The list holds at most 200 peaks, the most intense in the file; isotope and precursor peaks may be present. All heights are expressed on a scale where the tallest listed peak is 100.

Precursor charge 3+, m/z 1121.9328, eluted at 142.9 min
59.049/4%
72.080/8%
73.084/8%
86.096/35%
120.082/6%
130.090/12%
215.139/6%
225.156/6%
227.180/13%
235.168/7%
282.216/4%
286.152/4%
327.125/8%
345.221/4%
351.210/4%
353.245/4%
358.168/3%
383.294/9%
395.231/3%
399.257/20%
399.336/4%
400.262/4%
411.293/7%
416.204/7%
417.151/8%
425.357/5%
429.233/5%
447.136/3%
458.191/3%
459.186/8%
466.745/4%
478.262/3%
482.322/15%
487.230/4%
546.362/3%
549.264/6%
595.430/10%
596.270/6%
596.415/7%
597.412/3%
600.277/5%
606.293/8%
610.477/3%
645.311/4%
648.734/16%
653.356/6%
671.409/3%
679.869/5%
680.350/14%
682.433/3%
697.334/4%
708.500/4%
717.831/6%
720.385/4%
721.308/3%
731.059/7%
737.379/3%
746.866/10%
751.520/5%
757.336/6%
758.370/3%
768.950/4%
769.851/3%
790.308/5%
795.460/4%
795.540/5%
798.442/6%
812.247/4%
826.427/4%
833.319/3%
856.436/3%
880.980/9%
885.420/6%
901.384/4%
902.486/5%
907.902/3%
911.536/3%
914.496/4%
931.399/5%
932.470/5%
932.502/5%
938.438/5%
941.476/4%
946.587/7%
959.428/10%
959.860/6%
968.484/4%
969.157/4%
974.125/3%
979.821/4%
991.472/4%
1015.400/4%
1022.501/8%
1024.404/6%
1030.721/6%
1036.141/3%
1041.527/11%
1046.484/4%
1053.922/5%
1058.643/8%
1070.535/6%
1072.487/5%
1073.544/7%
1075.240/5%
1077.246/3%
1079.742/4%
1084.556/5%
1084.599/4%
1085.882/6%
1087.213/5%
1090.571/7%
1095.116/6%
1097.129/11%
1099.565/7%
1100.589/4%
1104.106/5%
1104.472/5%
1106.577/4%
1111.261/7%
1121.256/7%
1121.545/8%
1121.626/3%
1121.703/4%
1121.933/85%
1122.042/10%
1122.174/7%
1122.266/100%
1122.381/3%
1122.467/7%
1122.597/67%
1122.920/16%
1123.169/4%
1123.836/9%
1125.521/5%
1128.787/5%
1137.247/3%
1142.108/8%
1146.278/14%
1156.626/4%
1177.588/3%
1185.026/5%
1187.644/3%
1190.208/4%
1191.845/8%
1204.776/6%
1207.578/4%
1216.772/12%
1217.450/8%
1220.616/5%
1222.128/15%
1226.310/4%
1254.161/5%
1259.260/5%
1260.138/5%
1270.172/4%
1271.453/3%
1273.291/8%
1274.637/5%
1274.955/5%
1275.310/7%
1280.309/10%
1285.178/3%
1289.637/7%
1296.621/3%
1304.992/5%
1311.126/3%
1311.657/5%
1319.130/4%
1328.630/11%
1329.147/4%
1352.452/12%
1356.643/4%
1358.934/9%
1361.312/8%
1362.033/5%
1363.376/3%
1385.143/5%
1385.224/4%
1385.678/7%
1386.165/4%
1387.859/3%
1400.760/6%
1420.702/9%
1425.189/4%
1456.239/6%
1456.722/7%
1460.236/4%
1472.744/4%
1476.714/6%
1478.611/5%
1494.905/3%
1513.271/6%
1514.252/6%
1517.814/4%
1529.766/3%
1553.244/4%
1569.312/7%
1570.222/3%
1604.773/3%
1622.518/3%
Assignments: 1122.266 p³⁺+i; 1121.933 p³⁺; 1122.597 p³⁺+2i; 86.096 immonium L/I; 680.350 y12-NH3²⁺; 227.180 b2; 1041.527 y18²⁺; 1328.630 y24²⁺; 595.430 b6; 1420.702 y26²⁺; 72.080 immonium V; 1289.637 y11; 1569.312 y29²⁺; 1456.239 y27²⁺; 795.540 b8; 1220.616 y22²⁺; 932.502 y8; 708.500 b7; 795.460 y7; 1285.178 b24²⁺; 1604.773 y14
Leading candidate: ILLLAALSEGTTVLDNLLDSEDIHYMLGALK with a sodium ion in place of a proton (+21.982 Da) (unlocalised) (confidence 40%)
Neutral mass: 3362.777 Da

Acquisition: Sample: Morus alba. The sample: material: suspension culture cells; extract: total protein, phenol extraction, tryptic digest; time: 48 h. The protein sample was treated with trypsin for digestion. The fragmentation method was CID, and the measurements were made on 6550 iFunnel Q-TOF LC/MS.